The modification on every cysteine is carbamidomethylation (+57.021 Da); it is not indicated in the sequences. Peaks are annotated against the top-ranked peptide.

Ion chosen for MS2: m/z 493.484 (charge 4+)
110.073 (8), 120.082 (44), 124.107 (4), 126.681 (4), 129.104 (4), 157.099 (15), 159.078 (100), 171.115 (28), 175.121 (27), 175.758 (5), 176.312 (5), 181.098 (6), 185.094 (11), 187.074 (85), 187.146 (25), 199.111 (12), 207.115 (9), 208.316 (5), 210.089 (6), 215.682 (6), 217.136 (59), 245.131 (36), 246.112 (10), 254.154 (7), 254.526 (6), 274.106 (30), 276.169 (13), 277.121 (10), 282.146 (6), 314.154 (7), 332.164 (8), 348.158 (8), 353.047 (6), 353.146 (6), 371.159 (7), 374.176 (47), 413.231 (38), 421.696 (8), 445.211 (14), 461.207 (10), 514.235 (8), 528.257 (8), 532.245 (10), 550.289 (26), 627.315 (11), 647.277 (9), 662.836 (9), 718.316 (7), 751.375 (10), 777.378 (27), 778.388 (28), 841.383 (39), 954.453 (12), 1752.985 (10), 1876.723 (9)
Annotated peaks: {"y1 +R": 175.12, "y2 +T": 276.17, "y3 +H": 413.23, "y3^2": 207.12, "y4 +H": 550.29, "y7 +GSM(ox)": 841.38, "y8 +L": 954.45, "y9^2 +T": 528.26, "y11^2 +PT": 627.32, "y12^2 +A": 662.84, "b2 +DA": 187.07, "b3 +S": 274.11, "b4 +P": 371.16, "b6 +FE": 647.28, "b7 +A": 718.32, "b4-H2O": 353.15, "a2": 159.08, "a3": 246.11, "int. SP-CO": 157.10, "int. LG": 171.12, "int. PT-H2O": 181.10, "int. SP": 185.09, "int. PT": 199.11, "int. PF-CO": 217.14, "int. PF": 245.13, "int. FE": 277.12, "int. SPF-H2O": 314.15, "int. SPF": 332.16, "int. FEA": 348.16, "int. PFE": 374.18, "int. PFEA": 445.21, "int. SPFE": 461.21, "H immonium": 110.07, "F immonium": 120.08}
ID: DASPFEAPTTLGSM(ox)HHTR (prob. 99%)
Elemental formula: C83H127N25O29S | Share of listed intensity explained: 80% | Bonds covered: 12 of 17 | Protein: Protein DBF4 homolog B (DBF4B, Q8NFT6) | Position in protein: 260-277 | Order not shown by the fragments: D1-A2, F5-E6, P8-T9, G12-M14

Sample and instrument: Biological source: Homo sapiens. Proteins were digested with trypsin. For these spectra the fragmentation method was HCD.